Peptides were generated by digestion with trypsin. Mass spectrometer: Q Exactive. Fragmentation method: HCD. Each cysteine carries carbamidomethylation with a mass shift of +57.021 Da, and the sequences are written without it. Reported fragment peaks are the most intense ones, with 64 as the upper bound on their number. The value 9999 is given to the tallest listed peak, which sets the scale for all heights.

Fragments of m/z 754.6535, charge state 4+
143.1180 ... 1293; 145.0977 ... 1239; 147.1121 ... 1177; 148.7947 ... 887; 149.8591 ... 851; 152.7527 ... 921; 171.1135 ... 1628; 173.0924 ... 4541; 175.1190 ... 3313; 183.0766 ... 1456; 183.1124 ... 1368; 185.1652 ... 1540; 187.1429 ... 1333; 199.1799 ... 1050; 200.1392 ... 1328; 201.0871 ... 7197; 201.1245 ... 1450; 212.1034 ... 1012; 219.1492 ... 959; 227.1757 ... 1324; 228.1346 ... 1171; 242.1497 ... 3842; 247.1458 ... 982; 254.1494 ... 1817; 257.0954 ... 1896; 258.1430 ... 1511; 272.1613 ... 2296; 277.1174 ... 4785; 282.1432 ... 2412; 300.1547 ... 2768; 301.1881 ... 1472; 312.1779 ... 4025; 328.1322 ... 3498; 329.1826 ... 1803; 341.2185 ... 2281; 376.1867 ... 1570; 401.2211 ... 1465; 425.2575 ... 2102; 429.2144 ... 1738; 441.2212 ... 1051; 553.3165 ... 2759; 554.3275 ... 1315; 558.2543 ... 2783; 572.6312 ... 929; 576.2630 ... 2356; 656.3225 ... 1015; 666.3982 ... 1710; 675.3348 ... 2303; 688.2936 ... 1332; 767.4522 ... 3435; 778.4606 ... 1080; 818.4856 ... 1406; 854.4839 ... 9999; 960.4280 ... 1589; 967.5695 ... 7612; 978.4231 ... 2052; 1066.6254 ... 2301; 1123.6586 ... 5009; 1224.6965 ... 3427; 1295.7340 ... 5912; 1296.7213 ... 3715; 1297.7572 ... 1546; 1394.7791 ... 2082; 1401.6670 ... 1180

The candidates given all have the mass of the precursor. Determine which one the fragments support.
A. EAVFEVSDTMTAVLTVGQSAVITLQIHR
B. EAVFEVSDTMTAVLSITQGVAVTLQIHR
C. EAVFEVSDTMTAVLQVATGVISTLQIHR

C = EAVFEVSDTMTAVLQVATGVISTLQIHR. Matched ions (b and y): 12 for A, 12 for B and 18 for C.

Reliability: very strong, 99%
Annotation:
- 143.1180: int AV-CO
- 171.1135: int AV
- 173.0924: a2
- 175.1190: y1
- 183.0766: b2-H2O
- 183.1124: int IS-H2O
- 200.1392: int QV-CO
- 201.0871: b2
- 201.1245: int IS
- 219.1492: int VF-CO
- 228.1346: int QV
- 242.1497: int LQ
- 247.1458: int VF
- 258.1430: int TGV
- 272.1613: a3
- 277.1174: int FE
- 282.1432: b3-H2O
- 300.1547: b3
- 312.1779: y2
- 329.1826: int VATG
- 341.2185: int VLQ
- 376.1867: int VFE
- 425.2575: y3
- 429.2144: b4-H2O
- 553.3165: y4
- 558.2543: b5-H2O
- 576.2630: b5
- 666.3982: y5
- 675.3348: b6
- 767.4522: y6
- 818.4856: y15++
- 854.4839: y7
- 960.4280: b9-H2O
- 967.5695: y8
- 978.4231: b9
- 1066.6254: y9
- 1123.6586: y10
- 1224.6965: y11
- 1295.7340: y12